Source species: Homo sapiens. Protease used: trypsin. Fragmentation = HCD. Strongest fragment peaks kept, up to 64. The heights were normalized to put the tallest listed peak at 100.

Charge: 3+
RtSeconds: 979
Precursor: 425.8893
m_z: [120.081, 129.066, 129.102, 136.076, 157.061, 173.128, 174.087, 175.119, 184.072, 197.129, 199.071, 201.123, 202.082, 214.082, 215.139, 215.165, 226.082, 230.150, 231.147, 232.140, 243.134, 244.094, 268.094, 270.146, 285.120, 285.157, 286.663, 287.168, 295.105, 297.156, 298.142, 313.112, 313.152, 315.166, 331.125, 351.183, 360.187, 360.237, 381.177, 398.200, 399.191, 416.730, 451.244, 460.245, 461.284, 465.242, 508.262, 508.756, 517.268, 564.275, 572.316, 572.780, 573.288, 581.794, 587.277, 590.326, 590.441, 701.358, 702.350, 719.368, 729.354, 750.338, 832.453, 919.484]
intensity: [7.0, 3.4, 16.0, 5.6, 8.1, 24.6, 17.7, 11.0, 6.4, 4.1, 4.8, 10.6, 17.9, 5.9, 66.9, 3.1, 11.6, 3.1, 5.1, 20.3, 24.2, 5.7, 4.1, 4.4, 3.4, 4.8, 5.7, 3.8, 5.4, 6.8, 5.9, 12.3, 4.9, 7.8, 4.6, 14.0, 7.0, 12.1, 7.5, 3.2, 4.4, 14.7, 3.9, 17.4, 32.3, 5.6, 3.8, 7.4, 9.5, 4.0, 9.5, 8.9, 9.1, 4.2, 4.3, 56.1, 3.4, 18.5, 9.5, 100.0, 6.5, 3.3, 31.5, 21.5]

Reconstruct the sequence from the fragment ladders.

From precursor m/z 425.8893 and charge 3+, the neutral mass comes to 1274.646 Da.

y ladder, starting at 19.018 for water plus a proton, read from the C-terminus:
y1 175.119: +156.101 = R
y2 232.140: +57.021 = G
y3 360.237: +128.097 = K
y4 461.284: +101.047 = T
y5 590.326: +129.042 = E
y6 719.368: +129.042 = E
y7 832.453: +113.085 = L/I
y8 919.484: +87.031 = S
Subtract the last y ion from the whole peptide (MH+): 356.17 = a stretch that the mass alone does not identify

So far the sequence reads [356.17 Da]SLEETKGR, with masses in place of the unread parts. I and L are not distinguished.

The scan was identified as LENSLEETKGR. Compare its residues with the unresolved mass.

- LEN: calculated 356.170, observed 356.17
Total: 1274.647 Da calculated, 1274.646 Da from the precursor.

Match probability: 0.99
Peak identities: 173.13 (internal-SL-CO), 174.09 (internal-NS-CO), 175.12 (y(1)), 184.07 (internal-NS-H2O), 201.12 (internal-SL), 202.08 (internal-NS), 215.14 (a(2)), 226.08 (internal-EN-H2O), 230.15 (internal-TK), 231.15 (y(4)(2+)), 232.14 (y(2)), 243.13 (b(2)), 244.09 (internal-EN), 286.66 (y(5)-H2O(2+)), 297.16 (internal-NSL-H2O), 313.11 (internal-ENS-H2O), 315.17 (internal-NSL), 331.13 (internal-ENS), 351.18 (y(6)-H2O(2+)), 360.19 (y(6)(2+)), 360.24 (y(3)), 416.73 (y(7)(2+)), 451.24 (y(8)-H2O(2+)), 460.25 (y(8)(2+)), 461.28 (y(4)), 508.26 (y(9)-H2O(2+)), 508.76 (y(9)-NH3(2+)), 517.27 (y(9)(2+)), 572.32 (y(5)-H2O), 572.78 (y(10)-H2O(2+)), 581.79 (y(10)(2+)), 590.33 (y(5)), 701.36 (y(6)-H2O), 719.37 (y(6)), 832.45 (y(7)), 919.48 (y(8))